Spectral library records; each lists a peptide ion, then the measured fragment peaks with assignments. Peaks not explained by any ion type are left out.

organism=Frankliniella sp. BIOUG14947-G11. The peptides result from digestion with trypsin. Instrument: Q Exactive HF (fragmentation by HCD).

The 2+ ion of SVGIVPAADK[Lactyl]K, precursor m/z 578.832
129.102	5	y1-H2O
143.118	9	GI-CO internal
147.113	3	y1
159.113	44	a2
171.113	5	GI internal
187.107	15	b2
213.159	3	IV internal
244.129	23	b3
270.181	5	VGI internal
329.218	19	y2-H2O
339.202	9	b4-H2O
347.229	16	y2
351.194	9	y6++
355.161	4	PAAD internal
357.212	24	b4
400.727	3	y7++
428.286	7	a5
438.271	4	b5-H2O
456.281	6	b5
477.271	2	y9-NH3++
533.291	5	y4
555.277	5	PAADK[Lactyl] internal
569.828	2	parent-H2O++
701.382	100	y6
800.450	32	y7
913.537	3	y8
970.554	29	y9
Posterior probability: 90%